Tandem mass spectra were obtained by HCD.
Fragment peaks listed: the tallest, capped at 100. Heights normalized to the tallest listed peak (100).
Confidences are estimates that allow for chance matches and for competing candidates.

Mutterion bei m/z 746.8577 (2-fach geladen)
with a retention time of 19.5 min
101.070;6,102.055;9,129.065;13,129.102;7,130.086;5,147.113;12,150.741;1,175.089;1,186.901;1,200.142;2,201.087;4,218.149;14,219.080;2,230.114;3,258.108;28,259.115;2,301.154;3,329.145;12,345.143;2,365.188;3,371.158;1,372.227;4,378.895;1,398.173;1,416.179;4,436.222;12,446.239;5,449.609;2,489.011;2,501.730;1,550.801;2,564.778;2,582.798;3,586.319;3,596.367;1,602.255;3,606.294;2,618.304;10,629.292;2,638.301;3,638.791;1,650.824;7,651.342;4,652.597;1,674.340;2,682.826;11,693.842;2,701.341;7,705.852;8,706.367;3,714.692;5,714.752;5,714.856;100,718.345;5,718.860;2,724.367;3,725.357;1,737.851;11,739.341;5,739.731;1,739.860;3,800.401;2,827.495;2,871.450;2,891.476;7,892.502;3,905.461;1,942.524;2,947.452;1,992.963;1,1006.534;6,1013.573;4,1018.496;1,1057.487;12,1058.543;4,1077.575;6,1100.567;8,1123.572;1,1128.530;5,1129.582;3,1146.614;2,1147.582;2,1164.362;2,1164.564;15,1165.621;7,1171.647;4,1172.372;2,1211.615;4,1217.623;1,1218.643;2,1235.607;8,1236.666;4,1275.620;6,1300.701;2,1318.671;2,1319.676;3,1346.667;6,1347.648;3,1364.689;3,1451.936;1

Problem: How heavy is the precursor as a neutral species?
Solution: 1491.701 Da, from (m/z − 1.00728) × 2.

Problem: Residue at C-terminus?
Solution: The residue is lysine (K).

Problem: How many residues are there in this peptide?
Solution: Number of residues: 15.

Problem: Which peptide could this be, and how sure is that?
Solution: {"GAEASADLRADAM[Oxidation]AK": "high, 99%"}

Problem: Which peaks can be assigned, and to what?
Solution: 101.070 = a2 | 102.055 = immonium E | 129.065 = b2 | 129.102 = y1-H2O | 130.086 = y1-NH3 | 147.113 = y1 | 218.149 = y2 | 230.114 = a3 | 258.108 = b3 | 329.145 = b4 | 365.188 = y3 | 416.179 = b5 | 436.222 = y4 | 446.239 = y8^2 | 618.304 = y12^2 | 650.824 = y13-CH4SO^2 | 682.826 = y13^2 | 714.856 = p-CH4SO^2 | 718.345 = y14^2 | 737.851 = p-H2O^2 | 891.476 = y8 | 1057.487 = b11 | 1100.567 = y11-CH4SO | 1128.530 = b12 | 1164.564 = y11 | 1235.607 = y12